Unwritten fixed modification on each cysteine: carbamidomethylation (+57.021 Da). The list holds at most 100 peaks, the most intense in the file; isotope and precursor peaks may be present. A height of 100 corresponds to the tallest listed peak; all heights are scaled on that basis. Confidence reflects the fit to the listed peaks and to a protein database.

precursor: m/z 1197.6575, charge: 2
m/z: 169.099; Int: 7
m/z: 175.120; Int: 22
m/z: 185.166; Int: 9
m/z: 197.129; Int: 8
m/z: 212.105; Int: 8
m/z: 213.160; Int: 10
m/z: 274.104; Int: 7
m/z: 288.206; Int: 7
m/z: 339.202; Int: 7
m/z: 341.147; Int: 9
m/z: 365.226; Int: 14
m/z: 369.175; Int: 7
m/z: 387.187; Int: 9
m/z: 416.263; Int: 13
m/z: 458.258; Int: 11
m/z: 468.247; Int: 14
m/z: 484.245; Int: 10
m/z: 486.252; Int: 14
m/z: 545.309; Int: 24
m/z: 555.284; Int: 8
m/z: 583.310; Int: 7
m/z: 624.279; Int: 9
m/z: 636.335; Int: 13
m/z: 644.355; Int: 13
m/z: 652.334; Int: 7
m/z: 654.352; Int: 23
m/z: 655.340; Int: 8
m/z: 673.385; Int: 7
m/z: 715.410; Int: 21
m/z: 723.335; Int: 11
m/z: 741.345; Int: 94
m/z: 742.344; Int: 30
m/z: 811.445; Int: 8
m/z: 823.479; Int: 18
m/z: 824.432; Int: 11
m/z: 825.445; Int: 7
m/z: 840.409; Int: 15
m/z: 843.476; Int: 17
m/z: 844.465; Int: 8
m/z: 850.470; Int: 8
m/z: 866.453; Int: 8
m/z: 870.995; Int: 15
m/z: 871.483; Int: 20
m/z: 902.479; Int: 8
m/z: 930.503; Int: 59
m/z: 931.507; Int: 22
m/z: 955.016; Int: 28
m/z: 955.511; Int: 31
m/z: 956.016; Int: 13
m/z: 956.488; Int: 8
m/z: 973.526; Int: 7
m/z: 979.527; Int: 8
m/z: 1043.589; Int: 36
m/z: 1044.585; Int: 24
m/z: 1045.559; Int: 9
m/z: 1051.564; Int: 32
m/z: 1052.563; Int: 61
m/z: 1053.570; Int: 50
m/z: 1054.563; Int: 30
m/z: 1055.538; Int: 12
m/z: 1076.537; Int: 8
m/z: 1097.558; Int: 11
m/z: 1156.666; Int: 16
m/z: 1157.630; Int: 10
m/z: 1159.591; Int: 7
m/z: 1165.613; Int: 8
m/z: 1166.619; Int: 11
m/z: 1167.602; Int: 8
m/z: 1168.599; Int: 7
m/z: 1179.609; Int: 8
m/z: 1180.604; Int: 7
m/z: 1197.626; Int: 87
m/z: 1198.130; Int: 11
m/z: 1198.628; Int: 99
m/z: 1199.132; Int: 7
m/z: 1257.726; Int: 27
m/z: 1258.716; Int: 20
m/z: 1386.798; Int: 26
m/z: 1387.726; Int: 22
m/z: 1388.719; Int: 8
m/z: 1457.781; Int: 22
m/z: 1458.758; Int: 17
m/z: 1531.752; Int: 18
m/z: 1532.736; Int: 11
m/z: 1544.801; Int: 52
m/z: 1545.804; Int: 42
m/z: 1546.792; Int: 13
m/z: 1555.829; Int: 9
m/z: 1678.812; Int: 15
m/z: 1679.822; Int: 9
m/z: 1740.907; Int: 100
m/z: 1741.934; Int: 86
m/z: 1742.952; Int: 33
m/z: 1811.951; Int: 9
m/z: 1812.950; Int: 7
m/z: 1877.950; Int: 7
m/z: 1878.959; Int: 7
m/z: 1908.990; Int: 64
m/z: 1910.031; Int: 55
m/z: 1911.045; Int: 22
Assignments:
175.12  y1+ +R
288.21  y2+ +L
416.26  y3+ +Q
545.31  y4+ +E
715.41  y6+ +AV
843.48  y7+ +Q
930.50  y8+ +S
1043.59  y9+ +L
1156.67  y10+ +L
1257.73  y11+ +T
1457.78  y13+ +AE
1544.80  y14+ +S
871.00  y16++ +PV
1811.95  y17+ +A
955.02  y18++ +P
213.16  b2+ +VL
486.25  b5+ +GSE
583.31  b6+ +P
654.35  b7+ +A
850.47  b9+ +PV
339.20  b4-H2O+
468.25  b5-H2O+
636.34  b7-H2O+
185.17  a2+
274.10  int GSE
387.19  int LGSE
484.25  int PVSAE
931.51  y8+ M+1
955.51  y18++ M+1
956.02  y18++ M+2
1044.59  y9+ M+1
1545.80  y14+ M+1
1812.95  y17+ M+1
Proposed peptide: VLGSEPAPVSAETLLSQAVEQLR
Confidence: high
Other possibilities: nothing close
PTMs: none | Monoisotopic mass: 2393.2802 Da | Matched intensity: 31% | Cleavages seen: 16 of 22 | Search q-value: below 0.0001 | Precursor neutral mass: 2393.300 Da

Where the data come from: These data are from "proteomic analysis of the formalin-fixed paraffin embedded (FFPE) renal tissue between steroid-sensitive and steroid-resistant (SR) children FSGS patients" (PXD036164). Material from Homo sapiens was analysed. The sample: material: kidney biopsy, formalin-fixed paraffin-embedded; clinical group: focal segmental glomerulosclerosis (children). Protease: trypsin. Acquisition details: instrument Q Exactive HF, fragmentation HCD.